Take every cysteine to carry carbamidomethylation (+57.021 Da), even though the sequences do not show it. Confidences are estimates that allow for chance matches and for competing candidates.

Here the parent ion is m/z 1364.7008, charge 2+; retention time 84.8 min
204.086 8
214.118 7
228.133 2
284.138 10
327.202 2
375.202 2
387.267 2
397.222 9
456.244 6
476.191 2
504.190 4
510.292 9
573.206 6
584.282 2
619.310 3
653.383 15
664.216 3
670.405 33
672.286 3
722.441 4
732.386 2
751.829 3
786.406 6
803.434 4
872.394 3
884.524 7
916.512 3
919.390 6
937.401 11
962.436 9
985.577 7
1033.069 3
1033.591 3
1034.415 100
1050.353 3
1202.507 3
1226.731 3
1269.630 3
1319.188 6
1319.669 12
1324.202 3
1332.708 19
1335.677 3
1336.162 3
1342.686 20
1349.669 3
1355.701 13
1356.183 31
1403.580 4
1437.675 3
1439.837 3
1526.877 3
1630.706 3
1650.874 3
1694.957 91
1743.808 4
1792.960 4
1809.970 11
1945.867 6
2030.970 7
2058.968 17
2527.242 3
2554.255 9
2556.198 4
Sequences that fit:
- NVLEYLAITEVVDRM[Oxidation]EDLVTYVK 0.90
Modifications: oxidation on M15
Molecular formula: C122H198N28O40S
Monoisotopic mass: 2727.4041 Da
Matched intensity: 19%
Cleavages seen: 10 of 22
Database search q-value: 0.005
Protein: Vinculin (DPMN_012852, A0A9D4N7T8)
Species: Dreissena polymorpha
What each peak is:
204.086 8 unknown
214.118 7 b2
228.133 2 unknown
284.138 10 unknown
327.202 2 b3
375.202 2 unknown
387.267 2 unknown
397.222 9 unknown
456.244 6 b4
476.191 2 unknown
504.190 4 unknown
510.292 9 y4
573.206 6 unknown
584.282 2 unknown
619.310 3 b5
653.383 15 unknown
664.216 3 unknown
670.405 33 unknown
672.286 3 unknown
722.441 4 y6
732.386 2 b6
751.829 3 unknown
786.406 6 b7-NH3
803.434 4 b7
872.394 3 unknown
884.524 7 unknown
916.512 3 b8
919.390 6 unknown
937.401 11 unknown
962.436 9 unknown
985.577 7 unknown
1033.069 3 unknown
1033.591 3 unknown
1034.415 100 unknown
1050.353 3 unknown
1202.507 3 unknown
1226.731 3 unknown
1269.630 3 y10
1319.188 6 unknown
1319.669 12 unknown
1324.202 3 unknown
1332.708 19 p-CH4SO++
1335.677 3 unknown
1336.162 3 unknown
1342.686 20 unknown
1349.669 3 unknown
1355.701 13 p-H2O++
1356.183 31 p-NH3++
1403.580 4 unknown
1437.675 3 unknown
1439.837 3 unknown
1526.877 3 unknown
1630.706 3 unknown
1650.874 3 unknown
1694.957 91 unknown
1743.808 4 unknown
1792.960 4 unknown
1809.970 11 unknown
1945.867 6 unknown
2030.970 7 unknown
2058.968 17 unknown
2527.242 3 unknown
2554.255 9 unknown
2556.198 4 unknown

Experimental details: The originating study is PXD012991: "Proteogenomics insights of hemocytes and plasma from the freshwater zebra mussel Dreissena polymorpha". Species sampled: Dreissena polymorpha. Digestion was done with trypsin. MS/MS acquired on Q Exactive.